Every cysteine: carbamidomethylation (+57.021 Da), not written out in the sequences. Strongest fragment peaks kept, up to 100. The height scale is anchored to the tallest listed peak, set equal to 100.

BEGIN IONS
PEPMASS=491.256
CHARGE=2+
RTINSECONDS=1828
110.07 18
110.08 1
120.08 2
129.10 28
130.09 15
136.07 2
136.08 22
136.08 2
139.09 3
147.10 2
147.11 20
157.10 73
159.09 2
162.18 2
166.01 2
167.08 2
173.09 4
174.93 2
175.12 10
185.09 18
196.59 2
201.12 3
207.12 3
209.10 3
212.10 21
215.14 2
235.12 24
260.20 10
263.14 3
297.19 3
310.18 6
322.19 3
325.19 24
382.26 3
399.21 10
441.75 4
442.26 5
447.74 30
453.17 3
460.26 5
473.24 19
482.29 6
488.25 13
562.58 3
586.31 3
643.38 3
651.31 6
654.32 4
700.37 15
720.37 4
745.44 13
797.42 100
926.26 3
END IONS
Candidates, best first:
  SPPNIYYK 0.99
PTMs: none
Chemical formula: C47H68N10O13
Matched intensity: 72%
Bond coverage: 6 of 7
Matched peaks: 797.42 y6 | 157.10 a2 | 447.74 y7(2+) | 129.10 y1-H2O | 325.19 int PNI | 136.08 immonium Y | 212.10 int PN | 147.11 y1 | 473.24 y3 | 185.09 b2 | 130.09 y1-NH3 | 700.37 y5 | 488.25 int PNIY | 399.21 y6(2+) | 651.31 int PNIYY | 310.18 y2 | 654.32 b6-H2O | 167.08 b2-H2O

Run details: Sample from Homo sapiens. For these spectra the fragmentation method was HCD.